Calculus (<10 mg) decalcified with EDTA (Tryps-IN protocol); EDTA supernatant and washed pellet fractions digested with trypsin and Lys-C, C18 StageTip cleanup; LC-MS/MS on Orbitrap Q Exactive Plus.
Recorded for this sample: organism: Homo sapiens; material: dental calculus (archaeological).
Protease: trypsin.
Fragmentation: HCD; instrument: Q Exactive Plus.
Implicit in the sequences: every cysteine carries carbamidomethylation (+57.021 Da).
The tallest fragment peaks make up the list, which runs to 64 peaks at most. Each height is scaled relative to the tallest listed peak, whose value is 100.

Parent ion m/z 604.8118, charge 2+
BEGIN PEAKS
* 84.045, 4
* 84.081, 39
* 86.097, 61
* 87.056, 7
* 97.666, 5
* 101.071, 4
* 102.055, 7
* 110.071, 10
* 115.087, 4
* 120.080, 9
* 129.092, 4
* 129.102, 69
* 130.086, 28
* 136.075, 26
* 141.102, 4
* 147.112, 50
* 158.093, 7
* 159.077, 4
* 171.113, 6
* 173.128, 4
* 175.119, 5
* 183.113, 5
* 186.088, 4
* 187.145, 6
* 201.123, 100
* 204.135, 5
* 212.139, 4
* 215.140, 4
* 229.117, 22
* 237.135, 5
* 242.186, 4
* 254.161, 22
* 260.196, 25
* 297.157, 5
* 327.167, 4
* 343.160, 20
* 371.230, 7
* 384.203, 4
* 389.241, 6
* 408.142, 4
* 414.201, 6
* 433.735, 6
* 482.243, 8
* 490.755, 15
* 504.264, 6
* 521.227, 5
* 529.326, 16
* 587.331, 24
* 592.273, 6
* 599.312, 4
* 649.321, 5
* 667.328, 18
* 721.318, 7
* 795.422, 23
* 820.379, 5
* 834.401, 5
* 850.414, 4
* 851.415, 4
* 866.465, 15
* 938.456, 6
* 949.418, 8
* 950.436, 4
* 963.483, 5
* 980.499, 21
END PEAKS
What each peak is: a2 (201.123) | y1-H2O (129.102) | imm L/I (86.097) | y1 (147.112) | imm K-NH3 (84.081) | y1-NH3 (130.086) | imm Y (136.075) | y2 (260.196) | y6 (795.422) | b2 (229.117) | y8 (980.499) | b3 (343.160) | y5 (667.328) | y7 (866.465) | y8²⁺ (490.755) | y8-NH3²⁺ (482.243) | b8 (949.418) | imm N (87.056) | imm E (102.055) | internal-NA-CO (158.093) | y3-H2O (371.230) | y7²⁺ (433.735) | y4 (504.264) | b4 (414.201) | y3 (389.241) | y8-NH3 (963.483) | y5-H2O (649.321) | b7 (820.379) | internal-YDE (408.142) | internal-NA (186.088) | imm E-H2O (84.045) | y2-H2O (242.186)
Proposed peptide: DINAKYDELK (prob. 99%)
Mods: none; Calculated mass: 1207.6085 Da; Error: +0.5 ppm; Explained intensity: 75%; Bond coverage: 8 of 9; Precursor neutral mass: 1207.609 Da; Order not fixed by the main ion series: D1-I2